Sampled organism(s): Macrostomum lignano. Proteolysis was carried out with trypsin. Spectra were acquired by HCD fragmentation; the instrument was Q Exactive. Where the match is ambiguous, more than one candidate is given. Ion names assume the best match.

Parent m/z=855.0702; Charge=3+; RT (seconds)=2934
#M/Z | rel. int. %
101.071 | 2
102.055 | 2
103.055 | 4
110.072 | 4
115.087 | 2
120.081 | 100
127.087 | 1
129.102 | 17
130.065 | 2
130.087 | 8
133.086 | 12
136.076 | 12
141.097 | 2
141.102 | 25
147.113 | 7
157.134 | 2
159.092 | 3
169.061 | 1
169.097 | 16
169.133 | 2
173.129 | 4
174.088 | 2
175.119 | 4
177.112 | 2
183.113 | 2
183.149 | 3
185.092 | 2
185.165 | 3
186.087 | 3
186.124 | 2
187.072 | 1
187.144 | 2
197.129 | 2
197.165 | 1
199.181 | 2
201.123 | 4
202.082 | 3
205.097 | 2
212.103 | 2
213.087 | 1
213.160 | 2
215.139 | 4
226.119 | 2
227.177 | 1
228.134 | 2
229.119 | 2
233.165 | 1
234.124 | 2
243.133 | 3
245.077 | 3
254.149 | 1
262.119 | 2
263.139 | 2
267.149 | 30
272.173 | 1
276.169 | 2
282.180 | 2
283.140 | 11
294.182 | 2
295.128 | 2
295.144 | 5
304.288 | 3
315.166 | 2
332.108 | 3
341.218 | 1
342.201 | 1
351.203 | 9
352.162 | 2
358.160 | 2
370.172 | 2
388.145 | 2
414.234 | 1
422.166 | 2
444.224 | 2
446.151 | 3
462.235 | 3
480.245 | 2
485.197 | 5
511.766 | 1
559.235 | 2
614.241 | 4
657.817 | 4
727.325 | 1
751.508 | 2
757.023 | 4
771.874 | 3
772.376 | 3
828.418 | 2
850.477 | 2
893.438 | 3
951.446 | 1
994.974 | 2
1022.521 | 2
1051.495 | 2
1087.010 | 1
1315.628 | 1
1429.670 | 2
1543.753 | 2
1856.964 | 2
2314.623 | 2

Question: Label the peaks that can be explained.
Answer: y1 = 147.113, y2 = 294.182, y3 = 351.203, y4 = 480.245, y7 = 850.477, y9 = 1022.521, y9^2 = 511.766, y11^2 = 657.817, y12 = 1429.670, y13^2 = 771.874, y14^2 = 828.418, y20^3 = 757.023, b2 = 295.144, y1-H2O = 129.102, y1-NH3 = 130.087, y2-H2O = 276.169, y4-H2O = 462.235, a2 = 267.149, int PA-CO = 141.102, int EG-H2O = 169.061, int PA = 169.097, int NS-CO = 174.088, int AN = 186.087, int EG = 187.072, int TL-CO = 187.144, int TL-H2O = 197.129, int II-CO = 199.181, int ID-CO = 201.123, int NS = 202.082, int GF = 205.097, int TL = 215.139, int II = 227.177, int ID = 229.119, int EI = 243.133, int DE = 245.077, int PAN = 283.140, int SDE = 332.108, int IID = 342.201, int DEI = 358.160, int PANS = 370.172, int ANSD = 388.145, int NSDE = 446.151, int PANSD = 485.197, int PANSDE = 614.241, E immonium = 102.055, F immonium = 120.081, Y immonium = 136.076, y13^2 isotope = 772.376

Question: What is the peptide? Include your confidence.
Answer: FFPANSDEIIDYEGDRTLEGFK - high